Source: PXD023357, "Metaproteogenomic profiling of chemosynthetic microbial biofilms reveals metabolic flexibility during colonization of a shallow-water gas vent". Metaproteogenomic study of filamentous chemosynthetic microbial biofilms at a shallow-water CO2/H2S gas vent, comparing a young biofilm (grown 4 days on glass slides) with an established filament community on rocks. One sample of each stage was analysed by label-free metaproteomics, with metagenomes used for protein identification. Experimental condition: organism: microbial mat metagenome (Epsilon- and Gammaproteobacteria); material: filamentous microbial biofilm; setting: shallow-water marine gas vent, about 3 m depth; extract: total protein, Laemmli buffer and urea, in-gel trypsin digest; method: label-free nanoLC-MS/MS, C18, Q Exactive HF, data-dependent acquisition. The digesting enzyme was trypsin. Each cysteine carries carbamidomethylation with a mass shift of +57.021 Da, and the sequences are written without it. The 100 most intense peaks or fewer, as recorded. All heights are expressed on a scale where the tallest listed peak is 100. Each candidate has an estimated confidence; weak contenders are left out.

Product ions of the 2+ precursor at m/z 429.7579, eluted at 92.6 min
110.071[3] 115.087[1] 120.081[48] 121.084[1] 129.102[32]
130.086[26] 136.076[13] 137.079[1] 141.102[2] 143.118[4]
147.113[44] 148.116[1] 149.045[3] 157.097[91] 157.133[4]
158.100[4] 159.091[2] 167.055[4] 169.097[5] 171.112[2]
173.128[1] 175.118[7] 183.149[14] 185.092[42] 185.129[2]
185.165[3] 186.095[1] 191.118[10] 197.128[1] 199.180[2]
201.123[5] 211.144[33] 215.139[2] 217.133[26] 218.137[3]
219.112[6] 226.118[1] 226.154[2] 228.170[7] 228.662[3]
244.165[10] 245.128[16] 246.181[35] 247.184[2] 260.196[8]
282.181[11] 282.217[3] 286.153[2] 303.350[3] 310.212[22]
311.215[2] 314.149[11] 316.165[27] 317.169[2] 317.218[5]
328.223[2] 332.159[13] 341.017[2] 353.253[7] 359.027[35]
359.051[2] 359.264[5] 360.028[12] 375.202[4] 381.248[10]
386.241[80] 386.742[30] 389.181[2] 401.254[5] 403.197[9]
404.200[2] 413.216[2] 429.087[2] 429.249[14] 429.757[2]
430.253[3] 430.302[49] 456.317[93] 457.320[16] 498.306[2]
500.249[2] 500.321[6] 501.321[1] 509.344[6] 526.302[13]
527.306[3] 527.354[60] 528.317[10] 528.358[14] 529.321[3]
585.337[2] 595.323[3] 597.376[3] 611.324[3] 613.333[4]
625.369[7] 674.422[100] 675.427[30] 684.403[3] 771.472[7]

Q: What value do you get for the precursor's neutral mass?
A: By the relation M = (m/z − 1.00728) × 2, M is 857.501 Da.

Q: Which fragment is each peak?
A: y1 +K 147.113, y2 +V 246.181, y3 +I 359.264, y4 +P 456.317, y4²⁺ 228.662, y5 +A 527.354, y6 +F 674.422, y7 +P 771.472, y7²⁺ 386.241, b2 +SP 185.092, b3 +F 332.159, b4 +A 403.197, b5 +P 500.249, b6 +I 613.333, y1-H2O 129.102, y1-NH3 130.086, y2-H2O 228.170, b3-H2O 314.149, b6-H2O 595.323, a2 157.097, a4 375.202, a6 585.337, prec²⁺ 429.757, AP-CO internal 141.102, AP internal 169.097, PI-CO internal 183.149, FA-CO internal 191.118, PI internal 211.144, PF-CO internal 217.133, FA internal 219.112, PF internal 245.128, API internal 282.181, PIV internal 310.212, PFA internal 316.165, APIV internal 381.248, PFAP internal 413.216, FAPI internal 429.249, PFAPI internal 526.302, PFAPIV internal 625.369, imm F 120.081, imm F iso1 121.084, y1 iso1 148.116, a2 iso1 158.100, b2 iso1 186.095, PF-CO internal iso1 218.137, y2 iso1 247.184, PIV internal iso1 311.215, PFA internal iso1 317.169, y7²⁺ iso1 386.742, b4 iso1 404.200, FAPI internal iso1 430.253, y4 iso1 457.320, PFAPI internal iso1 527.306, y5 iso1 528.358, y6 iso1 675.427

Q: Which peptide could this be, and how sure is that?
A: SPFAPIVK
Assignment confidence: 99%
Could also be: none in contention

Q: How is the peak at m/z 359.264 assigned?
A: m/z 359.264 is y3: the last 3 residues (IVK), charge 1+.

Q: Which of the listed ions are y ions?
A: y1, y2, y3, y4, y5, y6 and y7.

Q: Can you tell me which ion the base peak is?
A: m/z: 674.422 | Ion: y6 | Description: the last 6 residues (FAPIVK), charge 1+